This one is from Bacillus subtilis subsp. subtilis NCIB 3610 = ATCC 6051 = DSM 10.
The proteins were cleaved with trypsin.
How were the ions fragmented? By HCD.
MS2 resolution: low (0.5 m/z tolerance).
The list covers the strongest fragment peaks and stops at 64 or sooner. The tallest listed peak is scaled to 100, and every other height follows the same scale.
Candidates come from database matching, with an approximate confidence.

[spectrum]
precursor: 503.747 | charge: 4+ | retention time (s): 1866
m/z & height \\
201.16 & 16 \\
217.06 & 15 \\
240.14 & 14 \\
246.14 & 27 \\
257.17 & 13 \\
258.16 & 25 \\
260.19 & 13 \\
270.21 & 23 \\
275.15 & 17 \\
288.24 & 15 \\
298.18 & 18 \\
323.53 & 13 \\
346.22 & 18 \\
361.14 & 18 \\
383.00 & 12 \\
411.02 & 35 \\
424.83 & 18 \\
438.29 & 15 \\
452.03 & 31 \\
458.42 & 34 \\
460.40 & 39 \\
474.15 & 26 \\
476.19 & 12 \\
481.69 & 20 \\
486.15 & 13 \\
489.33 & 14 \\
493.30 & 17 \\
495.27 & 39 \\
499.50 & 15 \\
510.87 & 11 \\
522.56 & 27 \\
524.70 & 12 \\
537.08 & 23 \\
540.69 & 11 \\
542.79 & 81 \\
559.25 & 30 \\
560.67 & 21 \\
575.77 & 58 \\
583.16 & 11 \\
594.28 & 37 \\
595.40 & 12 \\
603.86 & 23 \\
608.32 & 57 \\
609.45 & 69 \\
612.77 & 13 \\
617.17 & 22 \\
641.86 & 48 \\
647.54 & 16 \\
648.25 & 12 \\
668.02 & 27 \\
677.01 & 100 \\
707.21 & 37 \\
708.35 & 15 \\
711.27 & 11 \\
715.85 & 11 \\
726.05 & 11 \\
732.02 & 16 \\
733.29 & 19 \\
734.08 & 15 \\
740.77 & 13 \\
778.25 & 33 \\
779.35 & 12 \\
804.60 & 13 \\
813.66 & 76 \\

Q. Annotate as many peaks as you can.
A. 275.15 -> y2; 346.22 -> y3; 594.28 -> y5; 707.21 -> y6; 778.25 -> y7; 608.32 -> y12²⁺; 677.01 -> y13²⁺; 733.29 -> y14²⁺; 813.66 -> y15²⁺; 542.79 -> y15³⁺; 575.77 -> y16³⁺; 609.45 -> y17³⁺; 476.19 -> b9-H2O²⁺ or y4-NH3; 595.40 -> y5 iso1; 708.35 -> y6 iso1; 779.35 -> y7 iso1

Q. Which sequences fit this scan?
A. ADTVC(cam)IHGDGAHALTFAQK (confident)

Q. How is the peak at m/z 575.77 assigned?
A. Peak m/z 575.77 -> y16³⁺: the last 16 residues (VCIHGDGAHALTFAQK), charge 3+.

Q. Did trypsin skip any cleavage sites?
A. Count: 0.

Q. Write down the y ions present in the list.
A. y2, y3, y5, y6, y7, y12, y13, y14, y15, y16 and y17.